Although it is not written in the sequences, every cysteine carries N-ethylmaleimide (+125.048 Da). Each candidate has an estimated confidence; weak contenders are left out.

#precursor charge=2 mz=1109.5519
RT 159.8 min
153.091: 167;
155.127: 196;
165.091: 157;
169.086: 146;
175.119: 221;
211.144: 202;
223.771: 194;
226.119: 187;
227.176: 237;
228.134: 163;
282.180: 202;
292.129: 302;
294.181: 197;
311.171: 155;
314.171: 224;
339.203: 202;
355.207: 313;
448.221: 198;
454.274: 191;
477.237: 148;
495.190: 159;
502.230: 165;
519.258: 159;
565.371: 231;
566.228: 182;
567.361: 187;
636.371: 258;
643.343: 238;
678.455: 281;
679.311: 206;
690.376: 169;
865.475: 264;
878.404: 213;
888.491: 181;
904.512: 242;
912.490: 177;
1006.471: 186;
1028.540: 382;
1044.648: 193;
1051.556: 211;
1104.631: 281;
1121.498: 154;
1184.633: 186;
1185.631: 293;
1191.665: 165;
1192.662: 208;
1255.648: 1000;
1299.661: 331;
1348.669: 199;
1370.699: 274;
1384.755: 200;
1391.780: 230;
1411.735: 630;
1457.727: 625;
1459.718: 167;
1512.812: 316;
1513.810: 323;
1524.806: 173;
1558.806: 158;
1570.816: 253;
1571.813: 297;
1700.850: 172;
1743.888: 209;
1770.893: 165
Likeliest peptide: GVYQAELSADGVYTQTLQFK (confidence 0.90)
Modified residues: none | Chemical formula: C100H152N24O33 | Theoretical neutral mass: 2217.0954 Da | Precursor error: -2.8 ppm | Bond coverage: 11 of 19 | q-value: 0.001 | Measured neutral mass: 2217.089 Da
What each peak is:
y2	294.181
y5	636.371
y7	865.475
y8	1028.540
y10	1184.633
y11	1299.661
y12	1370.699
y13	1457.727
y14	1570.816
y16	1770.893
b4	448.221
b5	519.258
b5-NH3	502.230
int AEL	314.171
y14+i	1571.813

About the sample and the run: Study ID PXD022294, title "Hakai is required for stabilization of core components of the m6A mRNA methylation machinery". Taxon: Drosophila melanogaster. Sample details: strain: S2R+; material: cells; silac mix: Hakai knockdown (heavy) vs lacZ control knockdown (light), forward. The digesting enzyme was trypsin. The mass spectrometer used was Q Exactive Plus, with HCD as the fragmentation method.